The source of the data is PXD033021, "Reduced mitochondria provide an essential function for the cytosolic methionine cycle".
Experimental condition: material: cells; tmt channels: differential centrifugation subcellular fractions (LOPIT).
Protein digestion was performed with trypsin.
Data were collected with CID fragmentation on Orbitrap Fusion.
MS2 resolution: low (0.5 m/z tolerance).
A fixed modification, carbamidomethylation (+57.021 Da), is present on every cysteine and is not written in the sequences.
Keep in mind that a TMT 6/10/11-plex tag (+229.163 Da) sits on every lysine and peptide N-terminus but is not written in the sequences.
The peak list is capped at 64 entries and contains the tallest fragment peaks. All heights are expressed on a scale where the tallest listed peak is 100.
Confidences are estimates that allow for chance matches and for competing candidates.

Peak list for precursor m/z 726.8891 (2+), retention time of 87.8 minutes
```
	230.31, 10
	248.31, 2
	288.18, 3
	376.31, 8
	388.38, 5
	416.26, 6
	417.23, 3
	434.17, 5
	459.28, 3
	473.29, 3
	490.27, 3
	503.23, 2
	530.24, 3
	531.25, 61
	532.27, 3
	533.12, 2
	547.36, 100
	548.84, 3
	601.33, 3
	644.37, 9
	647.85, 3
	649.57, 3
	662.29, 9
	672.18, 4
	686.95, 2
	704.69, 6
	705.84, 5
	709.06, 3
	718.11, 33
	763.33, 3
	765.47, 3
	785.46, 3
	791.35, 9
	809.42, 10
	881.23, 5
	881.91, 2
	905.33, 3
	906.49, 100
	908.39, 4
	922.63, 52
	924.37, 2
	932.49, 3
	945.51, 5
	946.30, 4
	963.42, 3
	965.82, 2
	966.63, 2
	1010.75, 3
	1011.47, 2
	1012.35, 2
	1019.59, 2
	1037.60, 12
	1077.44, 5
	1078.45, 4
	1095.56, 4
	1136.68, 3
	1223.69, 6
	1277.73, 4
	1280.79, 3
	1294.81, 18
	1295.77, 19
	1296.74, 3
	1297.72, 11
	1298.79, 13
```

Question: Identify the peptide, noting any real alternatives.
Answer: GEDLFDGNK
Estimated confidence: very strong

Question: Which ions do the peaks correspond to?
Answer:
y1	376.31
y2	490.27
y3	547.36
y4	662.29
y5	809.42
y6	922.63
y7	1037.60
b2	416.26
b3	531.25
b4	644.37
b5	791.35
b6	906.49
b7	963.42
b8	1077.44
y2-NH3	473.29
y3-NH3	530.24
y7-H2O	1019.59
b7-H2O	945.51
a2	388.38
a3	503.23
parent-H2O(2+)	718.11
b3 isotope	532.27
b8 isotope	1078.45

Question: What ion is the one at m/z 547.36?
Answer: m/z 547.36: y3, the last 3 residues (GNK), charge 1+.